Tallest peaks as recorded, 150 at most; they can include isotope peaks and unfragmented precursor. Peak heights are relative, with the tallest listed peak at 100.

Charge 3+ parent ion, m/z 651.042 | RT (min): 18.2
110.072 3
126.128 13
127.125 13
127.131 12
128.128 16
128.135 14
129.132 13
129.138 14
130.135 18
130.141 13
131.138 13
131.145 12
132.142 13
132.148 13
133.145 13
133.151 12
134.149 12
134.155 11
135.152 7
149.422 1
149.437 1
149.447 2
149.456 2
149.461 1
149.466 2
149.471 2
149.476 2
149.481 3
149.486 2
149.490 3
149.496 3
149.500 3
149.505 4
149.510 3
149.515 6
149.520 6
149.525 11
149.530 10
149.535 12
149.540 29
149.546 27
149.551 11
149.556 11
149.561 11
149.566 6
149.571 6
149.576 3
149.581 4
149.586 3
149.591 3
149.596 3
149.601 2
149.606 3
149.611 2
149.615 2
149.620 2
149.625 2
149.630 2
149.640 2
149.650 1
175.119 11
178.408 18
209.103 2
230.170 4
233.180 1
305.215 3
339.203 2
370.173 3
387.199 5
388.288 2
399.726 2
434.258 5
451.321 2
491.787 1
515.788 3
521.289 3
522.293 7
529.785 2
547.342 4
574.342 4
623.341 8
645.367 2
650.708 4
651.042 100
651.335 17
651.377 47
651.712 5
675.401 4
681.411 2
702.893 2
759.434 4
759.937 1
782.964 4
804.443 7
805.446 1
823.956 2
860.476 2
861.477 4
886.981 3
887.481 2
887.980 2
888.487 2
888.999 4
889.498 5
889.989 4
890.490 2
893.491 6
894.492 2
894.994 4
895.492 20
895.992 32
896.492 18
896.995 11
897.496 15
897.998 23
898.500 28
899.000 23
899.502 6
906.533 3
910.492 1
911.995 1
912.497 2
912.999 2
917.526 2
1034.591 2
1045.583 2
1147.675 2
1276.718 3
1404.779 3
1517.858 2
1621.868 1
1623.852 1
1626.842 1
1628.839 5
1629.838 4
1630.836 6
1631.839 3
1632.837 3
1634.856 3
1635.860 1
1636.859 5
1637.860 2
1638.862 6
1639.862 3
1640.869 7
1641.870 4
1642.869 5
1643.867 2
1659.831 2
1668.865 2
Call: [TMTpro]-EIQELQSK[TMTpro]PDR
Confidence: fairly high, 90%
Not ruled out: none close
Share of listed intensity explained: 45%
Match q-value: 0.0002
Observed mass: 1950.104 Da
Stretches of unproven order: S7-K8, P9-D10
Peak assignments: 126.13 tag reporter, 127.13 tag reporter, 127.13 tag reporter, 128.13 tag reporter, 128.14 tag reporter, 129.13 tag reporter, 129.14 tag reporter, 130.14 tag reporter, 130.14 tag reporter, 131.14 tag reporter, 131.15 tag reporter, 132.14 tag reporter, 132.15 tag reporter, 133.15 tag reporter, 133.15 tag reporter, 134.15 tag reporter, 134.16 tag reporter, 135.15 tag reporter, 175.12 y1, 305.22 intact tag, 370.17 y3-NH3, 387.20 y3, 434.26 b1, 547.34 b2, 574.34 y7^2, 645.37 precursor-NH3^3, 651.04 precursor^3, 651.38 precursor^3+i, 651.71 precursor^3+2i, 675.40 b3, 702.89 y9^2, 759.43 y10^2, 759.94 y10^2+i, 782.96 b8^2, 804.44 b4, 805.45 b4+i, 889.00 b10^2, 889.50 b10^2+i, 906.53 y5, 917.53 b5, 1034.59 y6, 1045.58 b6, 1147.68 y7, 1276.72 y8, 1404.78 y9, 1517.86 y10

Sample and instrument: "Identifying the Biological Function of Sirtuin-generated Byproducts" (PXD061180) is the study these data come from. Origin (species): Homo sapiens. Digestion: trypsin. Acquisition: HCD on Orbitrap Fusion Lumos.